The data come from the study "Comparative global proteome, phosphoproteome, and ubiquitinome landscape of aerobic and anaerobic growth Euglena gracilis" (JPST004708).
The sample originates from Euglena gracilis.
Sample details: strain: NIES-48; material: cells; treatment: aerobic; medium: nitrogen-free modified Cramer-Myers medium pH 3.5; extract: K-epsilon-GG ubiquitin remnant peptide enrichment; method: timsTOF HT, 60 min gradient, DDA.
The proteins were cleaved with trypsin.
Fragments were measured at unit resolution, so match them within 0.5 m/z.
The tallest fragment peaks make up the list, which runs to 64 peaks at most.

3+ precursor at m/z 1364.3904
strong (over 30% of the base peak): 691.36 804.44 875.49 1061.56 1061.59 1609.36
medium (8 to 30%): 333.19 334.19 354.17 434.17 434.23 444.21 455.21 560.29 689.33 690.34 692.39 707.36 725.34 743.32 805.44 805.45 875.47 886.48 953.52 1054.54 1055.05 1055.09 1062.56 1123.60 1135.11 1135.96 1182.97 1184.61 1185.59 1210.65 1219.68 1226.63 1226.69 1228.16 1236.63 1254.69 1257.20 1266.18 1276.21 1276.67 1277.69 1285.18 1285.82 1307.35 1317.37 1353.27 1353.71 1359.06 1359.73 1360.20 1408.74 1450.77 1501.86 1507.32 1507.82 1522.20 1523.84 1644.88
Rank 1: LN(+0.98)GEGTGLPLGINDPILFWVM(+15.99)LTVFTTIWALWATSVK (confidence 80%)
Interpreted peaks: 333.19 -> y3, 434.17 -> y4, 444.21 -> a5, 455.21 -> b5-NH3, 691.36 -> y6, 692.39 -> y6 isotope, 725.34 -> b8-H2O, 743.32 -> b8, 804.44 -> y7, 805.44 -> y7 isotope, 875.49 -> y8, 953.52 -> b10, 1054.54 -> b20++, 1061.56 -> y9, 1123.60 -> b12, 1135.11 -> y19++, 1184.61 -> b22++, 1219.68 -> b13-H2O, 1359.73 -> y12-NH3, 1408.74 -> b26++, 1523.84 -> y13